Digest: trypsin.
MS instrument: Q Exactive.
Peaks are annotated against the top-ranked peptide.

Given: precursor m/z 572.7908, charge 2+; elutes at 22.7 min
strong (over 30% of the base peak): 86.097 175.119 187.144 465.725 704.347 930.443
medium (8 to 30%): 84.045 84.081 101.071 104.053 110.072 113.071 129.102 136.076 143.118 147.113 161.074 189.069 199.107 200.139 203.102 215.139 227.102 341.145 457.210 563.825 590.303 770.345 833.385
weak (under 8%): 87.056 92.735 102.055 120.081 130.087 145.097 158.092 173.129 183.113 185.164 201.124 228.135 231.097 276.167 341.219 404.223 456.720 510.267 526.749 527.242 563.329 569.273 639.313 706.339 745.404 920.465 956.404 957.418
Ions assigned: {"y1 +R": 175.12, "y2 +T": 276.17, "y3 +Q": 404.22, "y4 +W": 590.30, "y5 +N": 704.35, "y6 +E": 833.39, "y7 +P": 930.44, "y7++": 465.73, "b2 +TL": 215.14, "y1-NH3": 158.09, "y7-H2O++": 456.72, "y7-NH3++": 457.21, "a2": 187.14, "internal-PE-CO": 199.11, "internal-PE": 227.10, "internal-PEN": 341.15, "immonium E-H2O": 84.05, "immonium L/I": 86.10, "immonium N": 87.06, "immonium Q": 101.07, "immonium E": 102.06}
Peptide: TLPENWQTR
ID confidence: 0.99
Other possibilities: nothing close
Modified residues: none
Formula: C50H77N15O16
Mass error: -0.2 ppm
Backbone bonds with an ion: 7 of 8
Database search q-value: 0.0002
Stretches of unproven order: T1-L2